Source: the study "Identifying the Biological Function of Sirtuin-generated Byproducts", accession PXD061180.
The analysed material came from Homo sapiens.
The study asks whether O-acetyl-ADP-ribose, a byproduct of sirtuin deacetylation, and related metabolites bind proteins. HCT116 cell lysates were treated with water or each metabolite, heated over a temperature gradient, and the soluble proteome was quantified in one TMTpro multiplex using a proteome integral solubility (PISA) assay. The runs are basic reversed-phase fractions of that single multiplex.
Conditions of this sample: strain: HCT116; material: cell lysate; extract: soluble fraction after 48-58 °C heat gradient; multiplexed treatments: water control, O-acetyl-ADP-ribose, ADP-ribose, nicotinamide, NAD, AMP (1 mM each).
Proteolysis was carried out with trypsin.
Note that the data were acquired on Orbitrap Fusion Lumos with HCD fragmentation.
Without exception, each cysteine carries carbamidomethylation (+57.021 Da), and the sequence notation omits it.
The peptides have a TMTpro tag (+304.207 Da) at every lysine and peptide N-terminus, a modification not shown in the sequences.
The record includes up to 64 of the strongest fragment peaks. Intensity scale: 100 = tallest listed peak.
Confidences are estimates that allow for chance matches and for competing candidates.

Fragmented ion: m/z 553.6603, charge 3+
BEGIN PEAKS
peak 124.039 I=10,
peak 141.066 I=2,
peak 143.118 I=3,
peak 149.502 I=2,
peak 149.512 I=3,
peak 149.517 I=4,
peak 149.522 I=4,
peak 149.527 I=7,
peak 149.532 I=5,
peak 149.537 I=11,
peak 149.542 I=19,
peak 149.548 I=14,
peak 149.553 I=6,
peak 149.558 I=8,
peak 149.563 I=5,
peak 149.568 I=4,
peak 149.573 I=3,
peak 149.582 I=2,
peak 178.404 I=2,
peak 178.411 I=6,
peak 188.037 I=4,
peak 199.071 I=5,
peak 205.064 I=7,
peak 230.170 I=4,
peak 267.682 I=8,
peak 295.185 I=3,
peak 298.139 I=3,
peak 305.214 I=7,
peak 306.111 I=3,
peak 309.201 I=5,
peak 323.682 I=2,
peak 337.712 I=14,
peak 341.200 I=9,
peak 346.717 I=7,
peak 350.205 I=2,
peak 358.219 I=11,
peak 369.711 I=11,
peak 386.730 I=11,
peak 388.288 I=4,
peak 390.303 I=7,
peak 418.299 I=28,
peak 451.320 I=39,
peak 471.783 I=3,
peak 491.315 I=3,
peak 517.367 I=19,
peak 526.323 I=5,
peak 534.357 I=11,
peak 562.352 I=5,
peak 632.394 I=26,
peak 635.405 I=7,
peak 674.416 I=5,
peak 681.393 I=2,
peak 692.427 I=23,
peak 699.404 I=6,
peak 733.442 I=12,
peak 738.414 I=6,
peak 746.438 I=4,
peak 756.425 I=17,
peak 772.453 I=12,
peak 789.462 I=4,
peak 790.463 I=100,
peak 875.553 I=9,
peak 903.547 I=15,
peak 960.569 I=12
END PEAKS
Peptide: IVDTGIGM[+15.9949]TK (uncertain) / LVDTGIGM[+15.9949]TK (uncertain)
I/L variants: identical fragment masses.
Neutral mass: 1657.959 Da
Labelled peaks (first sequence): 790.463 (b5) | 451.320 (y1) | 418.299 (b1) | 632.394 (b3) | 692.427 (y4-64) | 517.367 (b2) | 756.425 (y4) | 903.547 (b6) | 733.442 (b4) | 772.453 (b5-18) | 960.569 (b7) | 369.711 (y4-18^2) | 534.357 (y2-18) | 341.200 (y3-18^2) | 875.553 (a6) | 267.682 (y2-18^2) | 390.303 (a1) | 635.405 (y3-64) | 205.064 (internal GM[+15.9949]) | 305.214 (tag ion) | 699.404 (y3) | 738.414 (y4-18) | 306.111 (internal GM[+15.9949]T) | 350.205 (y3^2) | 681.393 (y3-18)